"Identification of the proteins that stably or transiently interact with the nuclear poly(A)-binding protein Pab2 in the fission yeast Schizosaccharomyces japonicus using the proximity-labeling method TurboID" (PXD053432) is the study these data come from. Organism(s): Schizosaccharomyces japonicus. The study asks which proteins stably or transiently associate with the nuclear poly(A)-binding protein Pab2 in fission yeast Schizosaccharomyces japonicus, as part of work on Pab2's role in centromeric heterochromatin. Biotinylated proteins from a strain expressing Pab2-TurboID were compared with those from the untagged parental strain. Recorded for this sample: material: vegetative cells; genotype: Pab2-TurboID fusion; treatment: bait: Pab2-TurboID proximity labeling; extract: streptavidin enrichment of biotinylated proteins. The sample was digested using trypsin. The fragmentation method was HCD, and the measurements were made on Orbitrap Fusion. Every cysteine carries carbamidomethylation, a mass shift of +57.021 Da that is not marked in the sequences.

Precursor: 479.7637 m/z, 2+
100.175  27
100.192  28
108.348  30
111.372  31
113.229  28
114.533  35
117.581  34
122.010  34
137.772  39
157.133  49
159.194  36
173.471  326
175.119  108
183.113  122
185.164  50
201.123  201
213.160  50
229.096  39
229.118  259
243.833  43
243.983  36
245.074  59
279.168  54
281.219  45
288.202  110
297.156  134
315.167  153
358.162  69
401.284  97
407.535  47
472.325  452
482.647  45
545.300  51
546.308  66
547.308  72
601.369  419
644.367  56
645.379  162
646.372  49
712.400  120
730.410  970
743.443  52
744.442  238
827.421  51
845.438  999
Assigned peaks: y1 = 175.119 | a2 = 201.123 | b2 = 229.118 | y2 = 288.202 | b3 = 358.162 | y3 = 401.284 | y4 = 472.325 | y5 = 601.369 | y6-H2O = 712.400 | y6 = 730.410 | y7-H2O = 827.421 | y7 = 845.438
Peptide candidates:
#1 LDEEALLR: 99%
Precursor error: -0.3 ppm
Intensity explained: 62%
Bond coverage: 7 of 7
From protein: Eukaryotic translation initiation factor 3 subunit M (tif313, B6K815)
Organism: Schizosaccharomyces japonicus
Residues the ladder does not order: none